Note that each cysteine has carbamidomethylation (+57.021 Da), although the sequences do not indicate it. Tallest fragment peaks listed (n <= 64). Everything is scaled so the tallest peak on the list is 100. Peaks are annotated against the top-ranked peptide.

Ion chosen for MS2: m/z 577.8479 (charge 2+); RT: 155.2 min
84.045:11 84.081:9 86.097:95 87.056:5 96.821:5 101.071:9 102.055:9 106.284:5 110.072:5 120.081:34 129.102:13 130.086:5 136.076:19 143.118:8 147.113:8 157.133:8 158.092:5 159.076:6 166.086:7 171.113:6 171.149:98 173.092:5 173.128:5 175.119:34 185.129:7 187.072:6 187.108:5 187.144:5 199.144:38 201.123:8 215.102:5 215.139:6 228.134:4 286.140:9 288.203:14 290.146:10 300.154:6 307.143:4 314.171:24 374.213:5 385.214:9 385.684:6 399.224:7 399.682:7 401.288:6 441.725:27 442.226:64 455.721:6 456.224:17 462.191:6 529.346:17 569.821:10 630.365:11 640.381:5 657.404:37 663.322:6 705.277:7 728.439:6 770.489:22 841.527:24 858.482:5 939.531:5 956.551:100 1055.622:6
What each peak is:
ion	m/z
y1 +R	175.119
y2 +I	288.203
y3 +I	401.288
y4 +Q	529.346
y5 +Q	657.404
y6 +L	770.489
y7 +A	841.527
y8 +D	956.551
y9 +V	1055.622
b2 +VV	199.144
b3 +D	314.171
y1-NH3	158.092
y5-NH3	640.381
y8-NH3	939.531
a2	171.149
internal-AL-CO	157.133
internal-DA-CO	159.076
internal-AL	185.129
internal-DA	187.072
internal-VD-CO	187.108
internal-VD	215.102
internal-VDA	286.140
internal-DAL	300.154
internal-VDAL	399.224
Q-NH3 immonium	84.045
L/I immonium	86.097
Q immonium	101.071
Proposed peptide: VVDALQQIIR (0.99)
Chemical formula: C51H91N15O15 | Monoisotopic mass: 1153.6819 Da | Matched intensity: 62% | Order taken from the database: none

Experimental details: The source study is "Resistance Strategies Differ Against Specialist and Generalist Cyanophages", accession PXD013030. The sample: organism: Synechococcus; treatment: uninfected. Protease for the digest: trypsin. Recorded with HCD fragmentation (instrument: Q Exactive).